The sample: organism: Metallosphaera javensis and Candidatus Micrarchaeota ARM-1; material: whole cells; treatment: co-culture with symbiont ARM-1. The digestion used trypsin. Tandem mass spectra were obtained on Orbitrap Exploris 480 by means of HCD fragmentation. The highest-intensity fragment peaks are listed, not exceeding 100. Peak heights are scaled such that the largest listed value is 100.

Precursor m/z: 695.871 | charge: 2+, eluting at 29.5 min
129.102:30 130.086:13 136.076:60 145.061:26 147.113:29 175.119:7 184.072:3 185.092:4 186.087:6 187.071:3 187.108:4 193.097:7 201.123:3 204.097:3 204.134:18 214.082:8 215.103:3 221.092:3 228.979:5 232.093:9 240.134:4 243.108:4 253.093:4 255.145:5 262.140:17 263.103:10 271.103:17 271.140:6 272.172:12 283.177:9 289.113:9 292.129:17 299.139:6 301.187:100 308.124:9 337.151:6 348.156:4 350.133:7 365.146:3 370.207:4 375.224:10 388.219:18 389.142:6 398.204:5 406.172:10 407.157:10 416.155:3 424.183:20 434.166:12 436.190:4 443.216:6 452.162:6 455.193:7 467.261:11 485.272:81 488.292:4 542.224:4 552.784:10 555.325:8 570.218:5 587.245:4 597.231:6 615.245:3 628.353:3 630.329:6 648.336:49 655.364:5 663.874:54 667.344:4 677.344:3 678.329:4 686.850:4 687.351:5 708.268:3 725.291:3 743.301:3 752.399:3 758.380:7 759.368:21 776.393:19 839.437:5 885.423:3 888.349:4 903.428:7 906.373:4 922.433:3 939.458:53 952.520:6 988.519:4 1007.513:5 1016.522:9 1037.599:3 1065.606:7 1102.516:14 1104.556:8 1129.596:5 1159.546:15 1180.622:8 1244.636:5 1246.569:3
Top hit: RIVADM[Oxidation]NSLLDK
Assignment confidence: 0.90
Chemical formula: C58H103N17O20S | Observed mass: 1389.727 Da | Order taken from the database: R1-D5, M6-S8
What each peak is: 663.874 precursor-CH4SO++ | 129.102 y(1)-H2O | 147.113 y(1) | 262.140 y(2) | 130.086 y(1)-NH3 | 375.224 y(3) | 1016.522 b(9) | 555.325 b(5) | 903.428 b(8) | 1065.606 b(10)-CH4SO | 952.520 b(9)-CH4SO | 443.216 b(8)-H2O++ | 1244.636 b(11) | 1129.596 b(10) | 839.437 b(8)-CH4SO | 988.519 a(9) | 885.423 b(8)-H2O
Probable second peptide in the scan: SGSGYYQYPSPGK (2+), giving 145.061 b(2) | 204.134 y(2) | 232.093 b(3) | 289.113 b(4) | 301.187 y(3) | 388.219 y(4) | 485.272 y(5) | 615.245 b(6) | 648.336 y(6) | 743.301 b(7) | 776.393 y(7) | 939.458 y(8) | 1102.516 y(9) | 1159.546 y(10) | 1246.569 y(11)